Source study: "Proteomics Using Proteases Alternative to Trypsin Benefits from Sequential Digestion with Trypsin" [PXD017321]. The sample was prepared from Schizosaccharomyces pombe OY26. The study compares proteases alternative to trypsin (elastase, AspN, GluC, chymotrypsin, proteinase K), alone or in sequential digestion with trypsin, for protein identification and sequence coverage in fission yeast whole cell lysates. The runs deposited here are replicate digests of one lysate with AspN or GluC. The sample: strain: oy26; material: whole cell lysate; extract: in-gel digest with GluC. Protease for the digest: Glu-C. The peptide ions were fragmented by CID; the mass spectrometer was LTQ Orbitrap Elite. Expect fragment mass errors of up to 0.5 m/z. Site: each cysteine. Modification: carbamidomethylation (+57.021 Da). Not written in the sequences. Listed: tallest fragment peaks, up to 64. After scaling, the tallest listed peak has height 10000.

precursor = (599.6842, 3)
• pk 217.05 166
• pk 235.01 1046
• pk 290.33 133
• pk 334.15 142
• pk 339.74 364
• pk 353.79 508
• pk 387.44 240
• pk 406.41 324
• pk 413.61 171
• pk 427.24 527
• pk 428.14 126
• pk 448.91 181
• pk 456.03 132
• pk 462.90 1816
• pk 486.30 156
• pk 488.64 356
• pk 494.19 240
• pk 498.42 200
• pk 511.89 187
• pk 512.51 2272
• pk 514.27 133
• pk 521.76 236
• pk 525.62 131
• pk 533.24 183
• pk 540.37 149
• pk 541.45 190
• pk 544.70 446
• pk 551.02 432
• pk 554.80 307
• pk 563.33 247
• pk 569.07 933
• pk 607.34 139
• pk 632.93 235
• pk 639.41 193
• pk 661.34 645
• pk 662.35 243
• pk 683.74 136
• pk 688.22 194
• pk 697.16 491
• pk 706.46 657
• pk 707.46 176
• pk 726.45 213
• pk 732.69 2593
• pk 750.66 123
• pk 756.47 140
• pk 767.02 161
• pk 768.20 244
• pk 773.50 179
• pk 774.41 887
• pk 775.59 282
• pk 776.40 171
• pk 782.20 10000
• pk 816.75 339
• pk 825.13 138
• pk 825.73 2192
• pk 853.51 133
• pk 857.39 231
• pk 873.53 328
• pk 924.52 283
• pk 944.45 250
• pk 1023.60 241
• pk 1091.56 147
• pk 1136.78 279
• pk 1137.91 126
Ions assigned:
235.01,y2
661.34,y6
774.41,y7
873.53,y8
944.45,y9
1091.56,y10
494.19,b4
706.46,b6
353.79,b6 2+
427.24,b7 2+
924.52,b8
462.90,b8 2+
1023.60,b9
512.51,b9 2+
1136.78,b10
569.07,b10 2+
632.93,b11 2+
697.16,b12 2+
732.69,b13 2+
782.20,b14 2+
825.73,b15 2+
662.35,y6 iso1
707.46,b6 iso1
775.59,y7 iso1
1137.91,b10 iso1
First choice: ISRHIVFAVLKQAVSE
P(correct): 0.99
Precursor error: -0.0 ppm
Explained intensity: 77%
Bond coverage: 11 of 15
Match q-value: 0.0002
From protein: NAD-dependent malic enzyme (mae2, P40375)
Position in protein: 519-534
Taxon: Schizosaccharomyces pombe
Measured neutral mass: 1796.031 Da
Order not shown by the fragments: I1-H4, I5-V6